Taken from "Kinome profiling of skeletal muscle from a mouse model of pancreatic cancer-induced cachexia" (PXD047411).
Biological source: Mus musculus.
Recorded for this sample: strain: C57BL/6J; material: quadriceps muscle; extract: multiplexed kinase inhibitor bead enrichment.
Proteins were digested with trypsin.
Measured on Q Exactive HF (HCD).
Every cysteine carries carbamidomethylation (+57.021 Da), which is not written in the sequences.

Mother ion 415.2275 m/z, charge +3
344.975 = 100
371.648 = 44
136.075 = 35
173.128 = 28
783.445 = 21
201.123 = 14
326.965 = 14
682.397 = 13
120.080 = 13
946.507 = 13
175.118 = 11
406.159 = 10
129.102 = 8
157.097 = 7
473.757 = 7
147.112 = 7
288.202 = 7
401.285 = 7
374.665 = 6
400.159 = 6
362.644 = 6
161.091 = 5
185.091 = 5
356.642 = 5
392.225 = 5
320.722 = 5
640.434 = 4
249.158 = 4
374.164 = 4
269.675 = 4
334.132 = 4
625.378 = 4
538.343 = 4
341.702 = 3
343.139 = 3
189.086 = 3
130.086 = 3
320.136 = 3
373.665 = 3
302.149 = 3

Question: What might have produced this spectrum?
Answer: PSLYTGSHLLR
ID confidence: 0.99

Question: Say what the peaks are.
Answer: {"y1": 175.118, "y2": 288.202, "y3": 401.285, "y4": 538.343, "y4 2+": 269.675, "y5": 625.378, "y6": 682.397, "y6 2+": 341.702, "y7": 783.445, "y7 2+": 392.225, "y8": 946.507, "y8 2+": 473.757, "b2": 185.091, "a2": 157.097, "Y immonium": 136.075}